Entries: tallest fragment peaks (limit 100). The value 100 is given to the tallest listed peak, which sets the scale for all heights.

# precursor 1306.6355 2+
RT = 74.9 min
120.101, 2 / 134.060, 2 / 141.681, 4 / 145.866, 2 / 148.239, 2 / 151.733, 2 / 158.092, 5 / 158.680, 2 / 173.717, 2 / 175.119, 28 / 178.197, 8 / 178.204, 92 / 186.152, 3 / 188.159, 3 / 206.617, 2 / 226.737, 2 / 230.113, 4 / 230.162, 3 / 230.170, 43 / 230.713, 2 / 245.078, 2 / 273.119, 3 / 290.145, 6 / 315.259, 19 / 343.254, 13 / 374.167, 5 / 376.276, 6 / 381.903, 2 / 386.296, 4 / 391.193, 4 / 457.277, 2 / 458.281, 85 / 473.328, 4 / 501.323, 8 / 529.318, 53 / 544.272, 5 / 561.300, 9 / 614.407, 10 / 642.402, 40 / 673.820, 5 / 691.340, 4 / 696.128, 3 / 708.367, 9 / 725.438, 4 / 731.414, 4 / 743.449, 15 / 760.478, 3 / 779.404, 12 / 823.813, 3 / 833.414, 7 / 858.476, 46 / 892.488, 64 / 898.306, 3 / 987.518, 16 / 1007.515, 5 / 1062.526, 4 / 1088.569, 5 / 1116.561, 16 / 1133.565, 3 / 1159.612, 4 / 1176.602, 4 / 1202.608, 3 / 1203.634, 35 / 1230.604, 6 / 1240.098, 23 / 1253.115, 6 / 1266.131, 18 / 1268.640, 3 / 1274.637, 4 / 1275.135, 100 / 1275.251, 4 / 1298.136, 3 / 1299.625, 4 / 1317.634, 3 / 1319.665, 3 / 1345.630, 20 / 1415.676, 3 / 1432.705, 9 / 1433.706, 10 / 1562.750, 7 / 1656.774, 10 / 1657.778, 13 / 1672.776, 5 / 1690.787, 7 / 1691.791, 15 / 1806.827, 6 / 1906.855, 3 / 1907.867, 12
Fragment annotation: y1-NH3 158.092, y1 175.119, cleaved tag 230.170, int(DE) 245.078, y2-NH3 273.119, y2 290.145, a1 315.259, b1 343.254, y3-NH3 374.167, y3 391.193, b2 458.281, a3 501.323, b3 529.318, y5-NH3 544.272, y5 561.300, a4 614.407, b4 642.402, y6-NH3 691.340, y6 708.367, b5-H2O 725.438, b5 743.449, y7 779.404, b6 858.476, y8 892.488, b7 987.518, y9 1007.515, a8 1088.569, b8 1116.561, a9 1202.608, y11-CH4SO 1203.634, b9 1230.604, parent-CH4SO^2+ 1274.637, a10 1317.634, b10 1345.630, y13-CH4SO 1432.705, y13-CH4SO isotope 1433.706, b13-CH4SO 1656.774, b13-CH4SO isotope 1657.778, y15-CH4SO 1690.787, y17-CH4SO 1906.855
Best hit: (+229.16)-LDAITDEENDM(+15.99)LDLAFGLTDR, almost certain, 99%
Modifications: a TMT 6/10/11-plex tag on the N-terminus and oxidation on M11; Calculated monoisotopic mass: 2611.2526 Da; Intensity explained: 62%; Backbone bonds with an ion: 18 of 20; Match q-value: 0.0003

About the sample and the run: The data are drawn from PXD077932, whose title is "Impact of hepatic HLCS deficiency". Derived from Mus musculus. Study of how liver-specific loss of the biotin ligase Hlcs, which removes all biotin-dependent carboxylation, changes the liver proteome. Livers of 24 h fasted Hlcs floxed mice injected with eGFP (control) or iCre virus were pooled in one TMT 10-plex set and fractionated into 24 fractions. Recorded for this sample: run type: fraction series; material: liver; genotype: Hlcs floxed; time: 24 h fasted; tmt mix: eGFP-injected control and iCre-injected Hlcs liver knockout; fraction: 17. Digest: trypsin. Acquisition: HCD on Orbitrap Fusion Lumos.